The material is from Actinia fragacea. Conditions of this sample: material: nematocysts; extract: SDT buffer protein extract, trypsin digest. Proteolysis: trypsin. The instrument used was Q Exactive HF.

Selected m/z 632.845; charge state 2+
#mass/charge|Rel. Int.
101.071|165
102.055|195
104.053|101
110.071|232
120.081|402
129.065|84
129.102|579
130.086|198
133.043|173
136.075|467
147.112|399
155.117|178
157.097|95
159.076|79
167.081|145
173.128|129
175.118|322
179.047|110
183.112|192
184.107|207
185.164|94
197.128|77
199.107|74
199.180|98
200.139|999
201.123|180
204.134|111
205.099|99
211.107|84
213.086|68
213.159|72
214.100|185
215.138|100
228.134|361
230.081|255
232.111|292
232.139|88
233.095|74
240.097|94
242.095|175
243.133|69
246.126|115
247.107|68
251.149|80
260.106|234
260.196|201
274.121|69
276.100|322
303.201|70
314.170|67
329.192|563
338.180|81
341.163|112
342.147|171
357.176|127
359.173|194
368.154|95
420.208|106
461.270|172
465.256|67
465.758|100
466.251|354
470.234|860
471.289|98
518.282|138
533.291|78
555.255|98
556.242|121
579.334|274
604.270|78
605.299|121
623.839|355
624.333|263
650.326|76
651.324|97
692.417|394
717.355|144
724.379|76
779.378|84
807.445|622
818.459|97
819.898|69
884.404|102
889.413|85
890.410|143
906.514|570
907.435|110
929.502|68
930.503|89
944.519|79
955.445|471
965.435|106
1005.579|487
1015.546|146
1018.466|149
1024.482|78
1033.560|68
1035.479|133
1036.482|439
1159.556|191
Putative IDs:
- QMVVDILHPGR [near certain]
Mods: none | Protein: 40S ribosomal protein S24 (LOC116302886, A0A6P8IMU6) | Order not shown by the fragments: Q1-M2
Peak assignments: y7 at 807.45, y8 at 906.51, y3 at 329.19, y9 at 1005.58, y6 at 692.42, precursor-H2O(2+) at 623.84, y4 at 466.25, y1 at 175.12, a2 at 232.11, y5 at 579.33, precursor-NH3(2+) at 624.33, b2 at 260.11, imm. H at 110.07, b3 at 359.17, b2-H2O at 242.10, b3-NH3 at 342.15, a1 at 101.07, b5-NH3 at 556.24, b3-H2O at 341.16, imm. M at 104.05, b5-H2O at 555.26, y2 at 232.14, int VVD at 314.17